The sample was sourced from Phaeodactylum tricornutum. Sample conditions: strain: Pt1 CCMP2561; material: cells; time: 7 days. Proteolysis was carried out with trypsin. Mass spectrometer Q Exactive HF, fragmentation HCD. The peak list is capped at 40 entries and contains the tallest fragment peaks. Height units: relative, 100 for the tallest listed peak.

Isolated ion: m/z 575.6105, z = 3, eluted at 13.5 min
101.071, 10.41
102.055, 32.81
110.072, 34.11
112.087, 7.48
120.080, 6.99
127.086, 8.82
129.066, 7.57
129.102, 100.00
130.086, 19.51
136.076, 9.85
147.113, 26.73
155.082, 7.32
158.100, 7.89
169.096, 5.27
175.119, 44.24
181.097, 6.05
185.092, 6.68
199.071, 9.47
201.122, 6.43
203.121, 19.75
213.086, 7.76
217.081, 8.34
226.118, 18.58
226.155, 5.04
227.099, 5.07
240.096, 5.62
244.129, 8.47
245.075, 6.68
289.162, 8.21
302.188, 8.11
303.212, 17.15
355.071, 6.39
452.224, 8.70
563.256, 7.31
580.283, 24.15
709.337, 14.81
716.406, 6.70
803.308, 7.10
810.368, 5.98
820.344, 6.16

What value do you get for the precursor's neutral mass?
Using (m/z − 1.00728) × 3, the mass is 1723.810 Da.

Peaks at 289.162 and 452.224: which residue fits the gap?
Subtraction gives 163.062, which matches the residue mass of tyrosine (Y) (163.063).

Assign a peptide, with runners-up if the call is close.
KDLGQGTTNTEQYNR
Confidence: 99%

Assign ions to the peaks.
101.071: immonium Q, 102.055: immonium E, 112.087: immonium R-NH3, 136.076: immonium Y, 175.119: y1, 226.118: b2-H2O, 227.099: b2-NH3, 244.129: b2, 289.162: y2, 452.224: y3, 563.256: y4-NH3, 580.283: y4, 709.337: y5, 810.368: y6

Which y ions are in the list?
y1, y2, y3, y4, y5 and y6.

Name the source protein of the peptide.
Squalene synthase (PTTT1_LOCUS10173, A0A8J9SQZ5), residues 125 to 139.

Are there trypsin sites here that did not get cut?
1 left uncut: after K1.